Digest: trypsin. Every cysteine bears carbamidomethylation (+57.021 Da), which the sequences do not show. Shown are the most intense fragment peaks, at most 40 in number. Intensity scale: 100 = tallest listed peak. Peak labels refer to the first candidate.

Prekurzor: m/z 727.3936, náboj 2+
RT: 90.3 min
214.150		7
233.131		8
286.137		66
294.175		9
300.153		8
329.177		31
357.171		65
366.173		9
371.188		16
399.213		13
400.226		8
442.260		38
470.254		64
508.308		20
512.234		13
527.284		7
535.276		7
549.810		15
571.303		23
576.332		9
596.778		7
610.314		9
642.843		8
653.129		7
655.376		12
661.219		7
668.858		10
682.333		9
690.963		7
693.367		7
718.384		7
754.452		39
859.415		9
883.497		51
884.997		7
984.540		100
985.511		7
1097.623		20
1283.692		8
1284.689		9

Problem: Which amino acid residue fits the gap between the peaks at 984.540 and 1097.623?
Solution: Taking the difference yields 113.083, in agreement with leucine or isoleucine (L/I), residue mass 113.084.

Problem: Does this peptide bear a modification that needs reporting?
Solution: Negative.

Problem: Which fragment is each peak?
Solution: 294.175 y2 +FK, 508.308 y4 +TL, 655.376 y5 +F, 984.540 y8 +SEI, 1097.623 y9 +I, 1283.692 y11 +DA, 286.137 b3 +VAD, 357.171 b4 +A, 470.254 b5 +I, 576.332 y10-NH3^2+, 668.858 y12-H2O^2+, 329.177 a4, 442.260 a5, 718.384 precursor-H2O^2+, 300.153 internal DAI, 371.188 internal ADAI, 1284.689 y11 isotope

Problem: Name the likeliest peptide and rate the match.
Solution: VADAISEIFTLFK
Confidence: very strong